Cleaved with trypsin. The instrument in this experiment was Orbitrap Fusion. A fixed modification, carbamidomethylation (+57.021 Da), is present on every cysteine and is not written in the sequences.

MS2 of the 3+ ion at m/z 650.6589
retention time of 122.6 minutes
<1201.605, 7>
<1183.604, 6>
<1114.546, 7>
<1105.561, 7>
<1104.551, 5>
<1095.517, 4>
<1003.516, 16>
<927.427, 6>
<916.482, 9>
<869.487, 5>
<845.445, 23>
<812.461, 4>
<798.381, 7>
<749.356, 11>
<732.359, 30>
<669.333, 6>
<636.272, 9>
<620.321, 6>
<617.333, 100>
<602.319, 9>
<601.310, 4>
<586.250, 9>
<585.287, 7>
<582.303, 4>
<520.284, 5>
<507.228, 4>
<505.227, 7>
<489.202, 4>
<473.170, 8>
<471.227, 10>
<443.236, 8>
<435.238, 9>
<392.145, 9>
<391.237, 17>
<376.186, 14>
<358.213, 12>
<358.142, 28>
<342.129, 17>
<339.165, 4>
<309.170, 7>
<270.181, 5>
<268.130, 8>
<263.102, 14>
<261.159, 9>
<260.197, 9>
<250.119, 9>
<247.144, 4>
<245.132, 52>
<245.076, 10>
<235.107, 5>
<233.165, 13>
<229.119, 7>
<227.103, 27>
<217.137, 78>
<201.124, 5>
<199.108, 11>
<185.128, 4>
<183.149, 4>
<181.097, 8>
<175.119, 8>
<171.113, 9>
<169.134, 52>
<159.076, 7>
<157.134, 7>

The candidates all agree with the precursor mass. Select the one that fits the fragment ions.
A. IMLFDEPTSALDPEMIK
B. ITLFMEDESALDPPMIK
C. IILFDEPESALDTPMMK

Pick A, IMLFDEPTSALDPEMIK.

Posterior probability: 0.99
Annotated peaks: 260.20 = y2+, 391.24 = y3+, 520.28 = y4+, 617.33 = y5+, 309.17 = y5++, 732.36 = y6+, 845.45 = y7+, 916.48 = y8+, 1003.52 = y9+, 1104.55 = y10+, 1201.61 = y11+, 601.31 = y11++, 245.13 = b2+, 358.21 = b3+, 749.36 = b6+, 1183.60 = y11-H2O+, 217.14 = a2+, 157.13 = int AL-CO, 159.08 = int SA, 171.11 = int PT-CO, 181.10 = int PT-H2O, 185.13 = int AL, 199.11 = int PT, 201.12 = int LD-CO, 227.10 = int EP, 229.12 = int LD, 233.17 = int LF-CO, 235.11 = int FD-CO, 245.08 = int DE, 261.16 = int LF, 263.10 = int FD, 342.13 = int DEP, 358.14 = int PEM, 376.19 = int LFD, 392.15 = int FDE, 471.23 = int PEMI, 473.17 = int DPEM, 505.23 = int LFDE, 507.23 = int MLFD, 585.29 = int PTSALD, 1105.56 = y10+ isotope
Probable co-eluting peptide: GVLMQVLDPAEESFPYR, 3+, precursor 650.99. Ions: 175.12 = y1+, 270.18 = b3+, 435.24 = y3+, 582.30 = y4+, 669.33 = y5+, 798.38 = y6+, 927.43 = y7+, 1095.52 = y9+